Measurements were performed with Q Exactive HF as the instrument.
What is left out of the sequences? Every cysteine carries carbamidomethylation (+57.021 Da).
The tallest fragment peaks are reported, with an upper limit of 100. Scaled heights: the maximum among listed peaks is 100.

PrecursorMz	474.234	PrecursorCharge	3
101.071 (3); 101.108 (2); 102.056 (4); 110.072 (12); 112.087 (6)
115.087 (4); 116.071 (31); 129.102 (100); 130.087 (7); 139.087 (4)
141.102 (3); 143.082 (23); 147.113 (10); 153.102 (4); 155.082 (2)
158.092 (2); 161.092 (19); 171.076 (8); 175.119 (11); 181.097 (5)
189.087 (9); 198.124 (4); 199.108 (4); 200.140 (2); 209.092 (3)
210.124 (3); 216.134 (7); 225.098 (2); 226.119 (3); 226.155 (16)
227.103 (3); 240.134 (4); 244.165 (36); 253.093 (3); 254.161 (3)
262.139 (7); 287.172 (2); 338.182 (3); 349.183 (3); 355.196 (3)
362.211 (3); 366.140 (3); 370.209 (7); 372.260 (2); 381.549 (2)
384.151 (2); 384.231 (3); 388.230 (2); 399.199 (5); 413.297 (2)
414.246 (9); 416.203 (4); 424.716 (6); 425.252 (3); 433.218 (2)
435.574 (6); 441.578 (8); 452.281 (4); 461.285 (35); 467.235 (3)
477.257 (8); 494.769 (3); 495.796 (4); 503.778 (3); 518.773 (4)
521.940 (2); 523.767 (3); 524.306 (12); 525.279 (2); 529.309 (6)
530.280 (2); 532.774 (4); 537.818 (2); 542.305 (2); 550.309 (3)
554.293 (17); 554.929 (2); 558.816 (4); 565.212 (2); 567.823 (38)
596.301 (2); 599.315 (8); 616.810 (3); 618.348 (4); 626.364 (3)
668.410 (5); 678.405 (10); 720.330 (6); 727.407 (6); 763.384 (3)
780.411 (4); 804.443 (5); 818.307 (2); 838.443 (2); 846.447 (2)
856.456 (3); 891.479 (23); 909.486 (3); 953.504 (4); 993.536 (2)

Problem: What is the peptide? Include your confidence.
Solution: SKAT(+79.97)PEKSLHDK
P(correct): 99%

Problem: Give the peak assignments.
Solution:
147.113  y1
262.139  y2
399.199  y3
599.315  y5
727.407  y6
856.456  y7
953.504  y8
477.257  y8 2+
216.134  b2
287.172  b3
129.102  y1-H2O
130.087  y1-NH3
838.443  y7-H2O
518.773  y9-H3PO4 2+
554.293  y10-H3PO4 2+
618.348  y11-H3PO4 2+
198.124  b2-H2O
199.108  b2-NH3
370.209  b4-H3PO4
596.301  b6-H3PO4
441.578  parent-H3PO4 3+
101.108  imm(K)
102.056  imm(E)
110.072  imm(H)

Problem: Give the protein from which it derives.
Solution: DNA topoisomerase 2-beta (TOP2B, Q02880), residues 1428 to 1439.

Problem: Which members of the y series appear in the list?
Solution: y1, y2, y3, y5, y6, y7 and y8.

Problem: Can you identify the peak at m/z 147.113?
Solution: The peak at m/z 147.113 is y1: the last residue (K), charge 1+.